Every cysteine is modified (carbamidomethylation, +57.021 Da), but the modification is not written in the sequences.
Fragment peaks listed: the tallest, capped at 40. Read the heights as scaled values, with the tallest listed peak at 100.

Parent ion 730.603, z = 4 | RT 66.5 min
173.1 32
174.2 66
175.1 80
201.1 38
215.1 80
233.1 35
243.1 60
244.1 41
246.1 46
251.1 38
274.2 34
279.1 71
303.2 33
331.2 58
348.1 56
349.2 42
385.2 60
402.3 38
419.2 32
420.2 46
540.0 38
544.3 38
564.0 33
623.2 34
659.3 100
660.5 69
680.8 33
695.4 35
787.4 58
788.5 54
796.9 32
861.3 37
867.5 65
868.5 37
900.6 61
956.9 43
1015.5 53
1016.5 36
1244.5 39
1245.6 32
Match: IECLQGDRDLCSLDTQDLQDQLKR
Certainty: 90%
PTMs: only the fixed ones
Elemental formula: C118H199N37O45S2
Calculated mass: 2918.3862 Da
Explained intensity: 36%
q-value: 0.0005
Source protein: TRAF3-interacting JNK-activating modulator (TRAF3IP3, Q9Y228)
Position in protein: 378-401
Species: Homo sapiens
Measured neutral mass: 2918.383 Da
Peak annotations: 659.3: y5; 175.1: y1; 215.1: a2; 900.6: y7; 243.1: b2; 385.2: b3-H2O; 787.4: y6; 1015.5: y8; 544.3: y4; 1016.5: y8 isotope; 303.2: y2; 680.8: b11++ or y11++

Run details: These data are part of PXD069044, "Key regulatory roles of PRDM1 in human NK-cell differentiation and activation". Organism: Homo sapiens. Recorded for this sample: material: primary NK cells; treatment: feeder cell co-culture; time: 7 days. Proteolytic enzyme: trypsin. Instrument used: Orbitrap Fusion Lumos. Fragmentation used: HCD. MS2 resolution: low (0.5 m/z tolerance).